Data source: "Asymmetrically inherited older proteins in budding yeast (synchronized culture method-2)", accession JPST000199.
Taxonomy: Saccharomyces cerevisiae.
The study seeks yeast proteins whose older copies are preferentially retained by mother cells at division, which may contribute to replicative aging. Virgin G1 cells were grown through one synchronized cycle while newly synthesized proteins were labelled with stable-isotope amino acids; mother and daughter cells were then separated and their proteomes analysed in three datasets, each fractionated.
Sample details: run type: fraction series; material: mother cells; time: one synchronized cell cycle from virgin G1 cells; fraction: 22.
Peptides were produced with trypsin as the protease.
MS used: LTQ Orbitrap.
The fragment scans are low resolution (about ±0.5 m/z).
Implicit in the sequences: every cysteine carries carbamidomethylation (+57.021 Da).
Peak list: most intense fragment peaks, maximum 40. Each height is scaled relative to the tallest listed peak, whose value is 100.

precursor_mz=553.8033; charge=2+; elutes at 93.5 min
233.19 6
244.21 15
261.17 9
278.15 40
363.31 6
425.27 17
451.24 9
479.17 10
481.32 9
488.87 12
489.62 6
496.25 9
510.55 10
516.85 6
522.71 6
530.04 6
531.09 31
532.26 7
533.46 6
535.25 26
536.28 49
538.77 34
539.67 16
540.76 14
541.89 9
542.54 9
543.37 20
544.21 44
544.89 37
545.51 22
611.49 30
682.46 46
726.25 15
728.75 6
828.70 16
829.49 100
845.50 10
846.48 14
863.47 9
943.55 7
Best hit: YNFATFLPK[Label:13C(6)]
Conf.: very high, 99%
Modifications: a heavy SILAC label on K9
Precursor mass error: +1.5 ppm
Intensity explained: 42%
Organism: Saccharomyces cerevisiae
Fragment matches:
- 233.19: y2-NH3+
- 261.17: b2-NH3+
- 278.15: b2+
- 363.31: y3+
- 425.27: b3+
- 479.17: b4-NH3+
- 496.25: b4+
- 544.89: precursor-H2O++
- 611.49: y5+
- 682.46: y6+
- 829.49: y7+
- 943.55: y8+